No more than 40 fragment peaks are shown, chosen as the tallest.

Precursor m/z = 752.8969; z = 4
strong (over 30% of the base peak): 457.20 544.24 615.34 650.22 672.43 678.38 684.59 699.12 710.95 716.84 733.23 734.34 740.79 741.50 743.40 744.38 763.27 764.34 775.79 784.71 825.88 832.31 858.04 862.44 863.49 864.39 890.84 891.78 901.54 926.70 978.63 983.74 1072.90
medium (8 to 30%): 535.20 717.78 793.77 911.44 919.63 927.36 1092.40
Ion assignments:
535.20 → y5
650.22 → y6
763.27 → y7
784.71 → b13 2+ or b6
858.04 → y16 2+
862.44 → y8
890.84 → b15 2+
926.70 → y17 2+
1092.40 → y10
Match: [TMT6plex]-SIALVAEMIHTATLVHDDVIDDASSR 0.99
Modifications: a TMT 6/10/11-plex tag on the N-terminus
Chemical formula: C126[13C]4H215N34[15N]O44S
Precursor error: +3.2 ppm
Intensity explained: 22%
Bonds covered: 8 of 25
Organism: Mus musculus

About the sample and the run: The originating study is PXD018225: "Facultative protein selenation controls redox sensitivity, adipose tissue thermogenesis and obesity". This sample is of Mus musculus origin. For digestion, trypsin was used. Run on LTQ Orbitrap Velos, fragmented with CID. Fragment tolerance: 0.5 m/z.